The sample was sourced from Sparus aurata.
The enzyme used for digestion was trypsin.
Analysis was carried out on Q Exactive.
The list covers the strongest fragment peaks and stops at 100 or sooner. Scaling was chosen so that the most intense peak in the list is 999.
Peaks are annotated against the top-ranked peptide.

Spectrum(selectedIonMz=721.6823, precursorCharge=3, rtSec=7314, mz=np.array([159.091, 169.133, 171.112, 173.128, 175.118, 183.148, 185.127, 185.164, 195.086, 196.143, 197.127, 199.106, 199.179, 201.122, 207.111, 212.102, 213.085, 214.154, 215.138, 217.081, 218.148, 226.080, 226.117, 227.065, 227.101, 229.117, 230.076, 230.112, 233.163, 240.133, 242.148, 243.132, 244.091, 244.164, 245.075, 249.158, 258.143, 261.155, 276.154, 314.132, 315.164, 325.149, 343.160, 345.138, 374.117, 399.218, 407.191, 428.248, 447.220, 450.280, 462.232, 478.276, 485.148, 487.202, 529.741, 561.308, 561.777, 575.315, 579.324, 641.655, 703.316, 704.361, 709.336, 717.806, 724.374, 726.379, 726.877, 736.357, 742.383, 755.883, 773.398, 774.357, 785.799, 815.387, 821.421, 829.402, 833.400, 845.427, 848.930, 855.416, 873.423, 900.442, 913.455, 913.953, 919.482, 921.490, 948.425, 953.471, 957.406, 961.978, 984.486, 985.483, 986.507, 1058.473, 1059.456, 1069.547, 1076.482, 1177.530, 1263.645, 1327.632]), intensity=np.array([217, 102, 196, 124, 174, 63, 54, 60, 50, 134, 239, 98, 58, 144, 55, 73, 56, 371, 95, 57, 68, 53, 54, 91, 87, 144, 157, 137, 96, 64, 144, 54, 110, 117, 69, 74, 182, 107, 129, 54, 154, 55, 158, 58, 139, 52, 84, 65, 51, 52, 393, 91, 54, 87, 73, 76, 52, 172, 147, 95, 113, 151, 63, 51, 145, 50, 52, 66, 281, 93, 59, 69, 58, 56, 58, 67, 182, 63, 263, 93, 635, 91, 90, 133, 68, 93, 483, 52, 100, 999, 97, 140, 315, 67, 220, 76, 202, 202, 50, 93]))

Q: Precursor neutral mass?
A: 2162.025 Da [(m/z − 1.00728) × 3].

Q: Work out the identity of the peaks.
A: y2 +EK 276.15 | y3 +W 462.23 | y4 +L 575.32 | y5 +E 704.36 | y6 +E 833.40 | y7 +D 948.43 | y8 +Q 1076.48 | y9 +T 1177.53 | b2 +AV 171.11 | b5 +IGH 478.28 | b6 +T 579.32 | b7 +Y 742.38 | b8 +M 873.42 | b9 +L 986.51 | y2-H2O 258.14 | y6-H2O 815.39 | y8-H2O 1058.47 | y8-NH3 1059.46 | y8-H2O^2 529.74 | b6-H2O 561.31 | b7-H2O 724.37 | b8-H2O 855.42 | b10-H2O 1069.55 | a5 450.28 | a8 845.43 | internal TQD 345.14 | internal DEE 374.12 | internal DEEL 487.20 | immonium W 159.09

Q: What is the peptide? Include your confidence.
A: AVIGHTYMLTQDEELWEK
Chance of being right: 99%